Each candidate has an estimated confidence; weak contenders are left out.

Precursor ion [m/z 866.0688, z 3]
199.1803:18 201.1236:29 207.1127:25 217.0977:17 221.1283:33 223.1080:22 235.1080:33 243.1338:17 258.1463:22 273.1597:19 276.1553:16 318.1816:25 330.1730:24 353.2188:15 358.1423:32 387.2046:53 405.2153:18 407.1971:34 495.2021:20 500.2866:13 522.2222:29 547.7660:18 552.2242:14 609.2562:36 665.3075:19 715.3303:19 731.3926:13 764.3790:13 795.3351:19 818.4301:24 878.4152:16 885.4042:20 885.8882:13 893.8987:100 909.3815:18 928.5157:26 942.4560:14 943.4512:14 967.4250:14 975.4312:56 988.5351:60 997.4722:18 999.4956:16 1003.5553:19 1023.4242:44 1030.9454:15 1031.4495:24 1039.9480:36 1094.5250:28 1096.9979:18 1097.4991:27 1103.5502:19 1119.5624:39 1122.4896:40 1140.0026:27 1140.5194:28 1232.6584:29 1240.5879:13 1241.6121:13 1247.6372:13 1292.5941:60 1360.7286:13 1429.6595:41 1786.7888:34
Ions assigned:
- 276.1553: y2
- 407.1971: y3
- 522.2222: y4
- 609.2562: y5
- 795.3351: y6
- 909.3815: y7
- 1023.4242: y8
- 1122.4896: y9
- 1292.5941: y11
- 1429.6595: y12
- 715.3303: y12++
- 1786.7888: y15
- 893.8987: y15++
- 975.4312: y16++
- 1039.9480: y17++
- 1140.0026: y19++
- 318.1816: b3
- 405.2153: b4
- 258.1463: y2-H2O
- 1030.9454: y17-H2O++
- 387.2046: b4-H2O
- 500.2866: b5-H2O
- 201.1236: int(SI)
- 207.1127: int(FS-CO)
- 217.0977: int(FS-H2O)
- 235.1080: int(FS)
- 243.1338: int(IE)
- 358.1423: int(PME)
- 495.2021: int(PMEH)
- 552.2242: int(PMEHG)
- 665.3075: int(PMEHGI)
- 1031.4495: y17-H2O++ isotope
Potential peptides:
1) GLFSIEYPMEHGIVNNWSDMEK: confident
PTMs: none
Precursor error: +2.8 ppm
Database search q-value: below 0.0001
Observed mass: 2595.185 Da
Stretches of unproven order: G1-F3, P8-E10, G12-I13, E21-K22

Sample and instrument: Proteins were proteolysed with trypsin. Fragmented using HCD.